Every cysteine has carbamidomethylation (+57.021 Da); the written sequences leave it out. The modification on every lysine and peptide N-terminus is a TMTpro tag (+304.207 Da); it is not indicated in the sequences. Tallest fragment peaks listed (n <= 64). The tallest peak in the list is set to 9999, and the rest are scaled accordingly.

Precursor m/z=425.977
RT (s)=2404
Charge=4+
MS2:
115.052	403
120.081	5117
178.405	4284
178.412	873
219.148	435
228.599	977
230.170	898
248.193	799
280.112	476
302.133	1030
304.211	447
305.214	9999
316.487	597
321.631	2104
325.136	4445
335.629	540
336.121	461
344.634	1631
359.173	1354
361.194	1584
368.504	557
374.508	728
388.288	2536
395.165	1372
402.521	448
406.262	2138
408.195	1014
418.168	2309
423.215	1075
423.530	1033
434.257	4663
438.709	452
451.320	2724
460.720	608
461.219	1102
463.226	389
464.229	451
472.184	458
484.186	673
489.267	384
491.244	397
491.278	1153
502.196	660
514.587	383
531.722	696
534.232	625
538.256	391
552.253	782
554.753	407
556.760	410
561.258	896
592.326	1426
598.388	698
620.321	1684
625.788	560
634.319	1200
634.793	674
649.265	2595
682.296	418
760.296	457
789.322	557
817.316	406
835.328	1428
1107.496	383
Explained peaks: intact tag at 305.214 | imm(F) at 120.081 | b1 at 434.257 | y1 at 451.320 | a1 at 406.262 | y8^2 at 634.319 | b2 at 491.278 | y2 at 598.388
Putative peptide: EGEFVAQFK and a calcium ion in place of two protons (+37.947 Da), position not fixed by the fragments
ID confidence: 90%
Other possibilities: -
Observed mass: 1699.879 Da

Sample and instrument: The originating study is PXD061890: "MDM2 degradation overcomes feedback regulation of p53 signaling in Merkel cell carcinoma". The sample derives from Homo sapiens. The proteins had been digested by trypsin. Instrument = Orbitrap Fusion Lumos; fragmentation = HCD.